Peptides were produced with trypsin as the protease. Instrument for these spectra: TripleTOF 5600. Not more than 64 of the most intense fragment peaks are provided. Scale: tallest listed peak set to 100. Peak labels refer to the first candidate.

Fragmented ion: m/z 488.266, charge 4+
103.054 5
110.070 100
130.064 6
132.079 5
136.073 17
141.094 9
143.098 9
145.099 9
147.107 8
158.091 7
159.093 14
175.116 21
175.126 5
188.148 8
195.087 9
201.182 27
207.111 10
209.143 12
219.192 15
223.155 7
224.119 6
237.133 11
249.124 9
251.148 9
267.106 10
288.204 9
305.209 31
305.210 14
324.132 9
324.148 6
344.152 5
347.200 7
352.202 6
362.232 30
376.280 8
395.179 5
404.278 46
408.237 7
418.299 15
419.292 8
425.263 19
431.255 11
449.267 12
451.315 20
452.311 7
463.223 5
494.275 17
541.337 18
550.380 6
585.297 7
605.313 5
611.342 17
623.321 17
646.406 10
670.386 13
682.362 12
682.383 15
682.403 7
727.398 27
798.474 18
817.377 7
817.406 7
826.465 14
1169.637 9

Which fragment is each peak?
110.070 = imm H | 158.091 = y1-NH3 | 159.093 = imm W | 175.116 = y1 | 288.204 = y2 | 305.210 = cleaved tag | 376.280 = a1 | 395.179 = int AWH | 404.278 = b1 | 408.237 = y3-NH3 | 425.263 = y3 | 541.337 = b2 | 585.297 = b8++ | 611.342 = y4 | 670.386 = b3 | 682.383 = y5 | 727.398 = b4 | 798.474 = a5 | 826.465 = b5

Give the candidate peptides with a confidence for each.
#1 [+304.2054]-VHEGVVEDVAWHLR, 99%

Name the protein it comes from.
Histone-binding protein RBBP4-like N-terminal domain-containing protein (Ahy_A03g010403, A0A445DM15), residues 225 to 238.

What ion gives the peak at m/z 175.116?
m/z 175.116 corresponds to y1, i.e. the last residue (R), charge 1+.

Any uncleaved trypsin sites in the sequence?
No missed cleavages.

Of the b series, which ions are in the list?
b1, b2, b3, b4, b5 and b8.